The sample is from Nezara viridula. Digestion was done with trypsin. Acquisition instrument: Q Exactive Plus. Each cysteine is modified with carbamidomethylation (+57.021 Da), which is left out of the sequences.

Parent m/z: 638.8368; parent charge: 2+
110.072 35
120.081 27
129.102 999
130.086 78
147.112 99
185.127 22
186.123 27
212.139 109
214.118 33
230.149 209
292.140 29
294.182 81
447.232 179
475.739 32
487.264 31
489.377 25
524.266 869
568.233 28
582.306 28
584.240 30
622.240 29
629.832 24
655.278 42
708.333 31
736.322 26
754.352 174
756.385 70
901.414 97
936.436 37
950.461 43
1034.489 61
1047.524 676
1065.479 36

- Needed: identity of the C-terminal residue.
  K, lysine.

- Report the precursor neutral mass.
  Result 1275.659 Da; calc: (m/z − 1.00728) × 2.

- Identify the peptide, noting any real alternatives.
  TKPGHYEAVFK (prob. 0.99)

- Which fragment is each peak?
  110.072: Imm-H, 120.081: Imm-F, 129.102: y1-18, 130.086: y1-17, 147.112: y1, 212.139: b2-18, 230.149: b2, 292.140: internal-PGH, 294.182: y2, 447.232: y7^2+, 475.739: y8^2+, 524.266: y9^2+, 584.240: internal-PGHYE, 629.832: p-18^2+, 655.278: internal-PGHYEA, 756.385: y6, 950.461: y8, 1047.524: y9